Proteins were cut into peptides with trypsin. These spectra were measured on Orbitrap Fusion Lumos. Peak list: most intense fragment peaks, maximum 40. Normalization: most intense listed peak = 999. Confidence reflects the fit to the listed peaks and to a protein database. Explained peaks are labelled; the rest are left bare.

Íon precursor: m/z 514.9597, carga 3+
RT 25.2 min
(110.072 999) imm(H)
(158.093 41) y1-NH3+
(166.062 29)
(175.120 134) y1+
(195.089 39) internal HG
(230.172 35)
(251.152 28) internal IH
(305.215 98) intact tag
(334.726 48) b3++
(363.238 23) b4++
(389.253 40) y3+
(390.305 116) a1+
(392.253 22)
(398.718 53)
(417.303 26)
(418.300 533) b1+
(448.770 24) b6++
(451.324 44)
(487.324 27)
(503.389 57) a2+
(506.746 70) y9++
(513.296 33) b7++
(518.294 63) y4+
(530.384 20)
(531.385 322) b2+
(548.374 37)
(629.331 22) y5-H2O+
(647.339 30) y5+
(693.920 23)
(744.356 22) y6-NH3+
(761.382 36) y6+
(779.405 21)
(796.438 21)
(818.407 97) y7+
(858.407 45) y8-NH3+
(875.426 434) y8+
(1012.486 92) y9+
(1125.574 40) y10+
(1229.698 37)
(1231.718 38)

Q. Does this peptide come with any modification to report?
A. Yes, the peptide carries a TMTpro tag on the N-terminus.

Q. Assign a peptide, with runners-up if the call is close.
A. [TMTpro]-LIHGGNEETLR
Estimated confidence: 0.99

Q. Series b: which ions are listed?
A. b1, b2, b3, b4, b6 and b7.

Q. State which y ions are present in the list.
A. y1, y3, y4, y5, y6, y7, y8, y9 and y10.

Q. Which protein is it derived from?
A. Carnitine O-palmitoyltransferase 2, mitochondrial (Cpt2, P52825), residues 306 to 316.

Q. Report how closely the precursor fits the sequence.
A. The m/z calculates to 514.9568, so the error is +5.6 ppm.